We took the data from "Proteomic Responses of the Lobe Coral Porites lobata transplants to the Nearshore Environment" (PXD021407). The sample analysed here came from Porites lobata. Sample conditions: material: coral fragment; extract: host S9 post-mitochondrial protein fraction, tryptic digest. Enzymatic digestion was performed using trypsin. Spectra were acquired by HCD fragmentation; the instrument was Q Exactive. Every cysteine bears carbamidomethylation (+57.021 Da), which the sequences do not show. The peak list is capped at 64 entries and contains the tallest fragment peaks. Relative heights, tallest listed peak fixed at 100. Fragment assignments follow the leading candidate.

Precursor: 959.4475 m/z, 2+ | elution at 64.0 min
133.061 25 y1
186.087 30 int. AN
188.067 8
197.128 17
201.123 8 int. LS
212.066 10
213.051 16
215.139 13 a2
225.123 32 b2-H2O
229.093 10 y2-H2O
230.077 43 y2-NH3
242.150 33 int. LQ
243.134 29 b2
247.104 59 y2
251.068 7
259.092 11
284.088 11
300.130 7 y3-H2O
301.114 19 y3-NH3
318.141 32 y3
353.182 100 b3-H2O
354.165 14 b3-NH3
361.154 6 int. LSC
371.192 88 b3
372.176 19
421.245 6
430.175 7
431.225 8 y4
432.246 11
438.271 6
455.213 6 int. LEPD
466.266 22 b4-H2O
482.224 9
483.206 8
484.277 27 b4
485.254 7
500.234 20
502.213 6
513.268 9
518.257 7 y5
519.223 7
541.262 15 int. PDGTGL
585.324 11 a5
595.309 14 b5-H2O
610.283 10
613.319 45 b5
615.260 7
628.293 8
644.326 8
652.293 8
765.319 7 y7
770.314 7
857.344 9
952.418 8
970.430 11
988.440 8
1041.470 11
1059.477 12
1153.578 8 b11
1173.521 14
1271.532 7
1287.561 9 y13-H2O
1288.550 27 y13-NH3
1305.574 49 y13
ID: ELQLEPDGTGLSCSLANN
Conf.: 0.99
Competing matches: none found
Mods: only the fixed ones
Elemental formula: C78H128N22O32S
Error: +1.0 ppm
Backbone bonds with an ion: 10 of 17
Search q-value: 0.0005
Protein: Peroxiredoxin-5 (PLOB_00022057, A0ABN8NMZ8)
Residues: 164-181
Protein's organism: Porites lobata
Termini: one end was not made by the enzyme
Residues whose order the peaks leave open: E1-L2, P6-L11, S12-C13